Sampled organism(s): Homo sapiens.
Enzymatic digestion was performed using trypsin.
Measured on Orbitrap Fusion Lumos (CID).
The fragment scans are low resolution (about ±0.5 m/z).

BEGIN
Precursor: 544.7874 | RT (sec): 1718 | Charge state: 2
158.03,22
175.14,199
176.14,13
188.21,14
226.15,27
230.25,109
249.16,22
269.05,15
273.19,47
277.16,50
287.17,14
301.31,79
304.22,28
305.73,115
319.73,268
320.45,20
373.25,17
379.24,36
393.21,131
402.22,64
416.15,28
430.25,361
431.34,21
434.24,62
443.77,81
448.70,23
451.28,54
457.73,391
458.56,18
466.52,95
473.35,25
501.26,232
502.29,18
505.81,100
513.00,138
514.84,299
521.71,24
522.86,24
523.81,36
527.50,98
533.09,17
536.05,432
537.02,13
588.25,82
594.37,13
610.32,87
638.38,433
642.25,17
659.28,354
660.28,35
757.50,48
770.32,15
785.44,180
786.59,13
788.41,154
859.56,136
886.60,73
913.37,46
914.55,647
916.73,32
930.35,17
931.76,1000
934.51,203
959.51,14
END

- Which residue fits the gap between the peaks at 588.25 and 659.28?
  The two peaks differ by 71.03; this matches alanine (A), residue mass 71.04.

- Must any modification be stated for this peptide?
  Yes. To be listed: a TMT 6/10/11-plex tag on the N-terminus.

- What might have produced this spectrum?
  (tmt)-AEAHFER
Confidence: 99%

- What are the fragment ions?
  175.14 = y1 +R, 304.22 = y2 +E, 451.28 = y3 +F, 588.25 = y4 +H, 659.28 = y5 +A, 788.41 = y6 +E, 301.31 = b1 +(tmt)-A, 430.25 = b2 +E, 501.26 = b3 +A, 638.38 = b4 +H, 319.73 = b4^2+, 785.44 = b5 +F, 393.21 = b5^2+, 914.55 = b6 +E, 457.73 = b6^2+, 158.03 = y1-17, 434.24 = y3-17, 273.19 = a1, 402.22 = a2, 473.35 = a3, 610.32 = a4, 757.50 = a5, 536.05 = parent-18^2+, 431.34 = b2 isotope, 502.29 = b3 isotope, 660.28 = y5 isotope, 786.59 = b5 isotope

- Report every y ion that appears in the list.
  y1, y2, y3, y4, y5 and y6.

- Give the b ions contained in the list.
  b1, b2, b3, b4, b5 and b6.